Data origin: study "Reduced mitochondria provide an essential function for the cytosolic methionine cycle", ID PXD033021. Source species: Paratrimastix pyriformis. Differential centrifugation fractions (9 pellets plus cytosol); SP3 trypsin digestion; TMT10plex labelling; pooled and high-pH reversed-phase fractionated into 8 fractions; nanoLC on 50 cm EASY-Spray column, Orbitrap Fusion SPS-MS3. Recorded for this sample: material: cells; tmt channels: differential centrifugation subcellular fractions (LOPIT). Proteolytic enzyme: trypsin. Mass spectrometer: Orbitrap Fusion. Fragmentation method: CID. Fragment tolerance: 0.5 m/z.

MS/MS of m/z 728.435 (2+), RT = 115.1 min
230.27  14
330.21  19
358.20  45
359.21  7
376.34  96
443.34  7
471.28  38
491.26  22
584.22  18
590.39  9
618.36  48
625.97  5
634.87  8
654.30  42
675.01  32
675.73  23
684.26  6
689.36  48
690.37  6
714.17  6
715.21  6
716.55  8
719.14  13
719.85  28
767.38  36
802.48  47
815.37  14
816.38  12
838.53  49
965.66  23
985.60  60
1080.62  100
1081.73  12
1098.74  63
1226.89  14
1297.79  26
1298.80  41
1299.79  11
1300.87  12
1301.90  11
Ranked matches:
#1 [+229.1629]-QLFALYDK[+229.1629] | 99%
PTMs: a TMT 6/10/11-plex tag on the N-terminus and a TMT 6/10/11-plex tag on K8 | Calculated mass: 1454.8539 Da | Share of listed intensity explained: 71% | Bond coverage: 7 of 7 | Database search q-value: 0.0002 | From protein: EF-hand domain-containing protein (PAPYR_7501, A0ABQ8UCX7) | Protein positions: 30-37 | Protein's organism: Paratrimastix pyriformis | Observed mass: 1454.855 Da | Order not fixed by the main ion series: none
Matched peaks:
230.27  14 unknown
330.21  19 a(1)
358.20  45 b(1)
359.21  7 unknown
376.34  96 y(1)
443.34  7 a(2)
471.28  38 b(2)
491.26  22 y(2)
584.22  18 unknown
590.39  9 a(3)
618.36  48 b(3)
625.97  5 unknown
634.87  8 unknown
654.30  42 y(3)
675.01  32 unknown
675.73  23 unknown
684.26  6 unknown
689.36  48 b(4)
690.37  6 b(4) M+1
714.17  6 unknown
715.21  6 unknown
716.55  8 unknown
719.14  13 unknown
719.85  28 unknown
767.38  36 y(4)
802.48  47 b(5)
815.37  14 unknown
816.38  12 unknown
838.53  49 y(5)
965.66  23 b(6)
985.60  60 y(6)
1080.62  100 b(7)
1081.73  12 b(7) M+1
1098.74  63 y(7)
1226.89  14 unknown
1297.79  26 unknown
1298.80  41 unknown
1299.79  11 unknown
1300.87  12 unknown
1301.90  11 unknown